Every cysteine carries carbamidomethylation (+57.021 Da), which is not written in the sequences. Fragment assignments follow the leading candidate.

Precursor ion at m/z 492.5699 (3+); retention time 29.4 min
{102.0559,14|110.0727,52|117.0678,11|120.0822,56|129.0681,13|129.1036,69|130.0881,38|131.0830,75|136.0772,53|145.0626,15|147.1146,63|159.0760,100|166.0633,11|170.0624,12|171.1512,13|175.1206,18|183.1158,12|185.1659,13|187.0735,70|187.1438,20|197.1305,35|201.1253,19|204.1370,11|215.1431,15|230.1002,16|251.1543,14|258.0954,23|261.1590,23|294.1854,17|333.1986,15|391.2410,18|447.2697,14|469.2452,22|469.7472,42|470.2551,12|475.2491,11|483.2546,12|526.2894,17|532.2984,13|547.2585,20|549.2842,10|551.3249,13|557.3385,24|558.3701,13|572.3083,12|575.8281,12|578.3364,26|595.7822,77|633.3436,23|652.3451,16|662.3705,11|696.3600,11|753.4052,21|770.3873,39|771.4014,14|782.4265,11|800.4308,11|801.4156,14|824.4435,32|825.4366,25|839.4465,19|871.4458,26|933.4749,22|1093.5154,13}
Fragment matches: 147.1146 y1 | 204.1370 y2 | 261.1590 y3 | 131.0830 y3++ | 633.3436 y6 | 933.4749 y8 | 547.2585 y9++ | 595.7822 y10++ | 187.0735 b2 | 129.1036 y1-H2O | 130.0881 y1-NH3 | 159.0760 a2 | 197.1305 int VP | 230.1002 int PC-CO | 258.0954 int PC | 110.0727 H immonium | 136.0772 Y immonium
Matches:
#1 DAVPCYHWSVGGK [near certain]
Formula: C66H94N18O19S
Cleavages seen: 8 of 12
Taxon: Homo sapiens
Neutral mass: 1474.688 Da
Peptide ends: one end was not made by the enzyme
Order not shown by the fragments: D1-A2, Y6-H7, W8-V10

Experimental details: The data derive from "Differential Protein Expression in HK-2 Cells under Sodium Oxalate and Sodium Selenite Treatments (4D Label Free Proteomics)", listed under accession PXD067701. Source species: Homo sapiens. Sample conditions: strain: HK-2; material: cells. Proteins were proteolysed with trypsin. Fragmentation by HCD; spectra measured on Q Exactive.